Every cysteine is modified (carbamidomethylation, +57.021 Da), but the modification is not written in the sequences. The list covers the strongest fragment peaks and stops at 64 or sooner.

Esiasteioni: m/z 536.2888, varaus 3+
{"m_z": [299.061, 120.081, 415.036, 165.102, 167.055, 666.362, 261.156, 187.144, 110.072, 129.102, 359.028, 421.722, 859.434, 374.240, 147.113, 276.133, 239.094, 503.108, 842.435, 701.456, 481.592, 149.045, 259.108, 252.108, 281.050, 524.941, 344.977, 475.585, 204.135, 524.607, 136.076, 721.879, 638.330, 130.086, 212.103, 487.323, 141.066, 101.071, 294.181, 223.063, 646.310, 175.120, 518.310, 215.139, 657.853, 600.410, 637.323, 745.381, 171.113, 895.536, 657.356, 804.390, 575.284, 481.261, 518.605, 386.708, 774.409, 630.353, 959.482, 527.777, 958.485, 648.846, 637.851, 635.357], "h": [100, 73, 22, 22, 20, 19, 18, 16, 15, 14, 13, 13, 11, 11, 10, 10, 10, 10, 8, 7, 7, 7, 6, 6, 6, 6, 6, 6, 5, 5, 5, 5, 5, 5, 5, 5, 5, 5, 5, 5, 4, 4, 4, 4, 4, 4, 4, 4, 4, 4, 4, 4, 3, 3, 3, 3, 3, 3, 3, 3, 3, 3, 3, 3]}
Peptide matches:
* FQGGHNAGHTLIIGGK [near certain, 99%]
Theoretical neutral mass: 1605.8376 Da
Intensity explained: 37%
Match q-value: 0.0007
From protein: Adenylosuccinate synthetase (purA, Q2SWD3)
Residues: 43-58
Protein's organism: Burkholderia thailandensis
Precursor neutral mass: 1605.845 Da
Fragment ions: 101.071 [Q immonium], 110.072 [H immonium], 120.081 [F immonium], 129.102 [y1-H2O+], 130.086 [y1-NH3+], 147.113 [y1+], 204.135 [y2+], 252.108 [internal GGH], 259.108 [b2-NH3+], 261.156 [y3+], 276.133 [b2+], 374.240 [y4+], 487.323 [y5+], 600.410 [y6+], 637.851 [y13++], 657.356 [y14-H2O++], 657.853 [y14-NH3++], 666.362 [y14++], 701.456 [y7+], 895.536 [y9+]

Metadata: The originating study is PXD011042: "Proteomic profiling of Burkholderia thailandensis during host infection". The study covers Homo sapiens and Burkholderia thailandensis. Recorded for this sample: extract: total lysate (input); fraction: gel band 9. Enzymatic digestion was performed using trypsin. Instrument used: Q Exactive.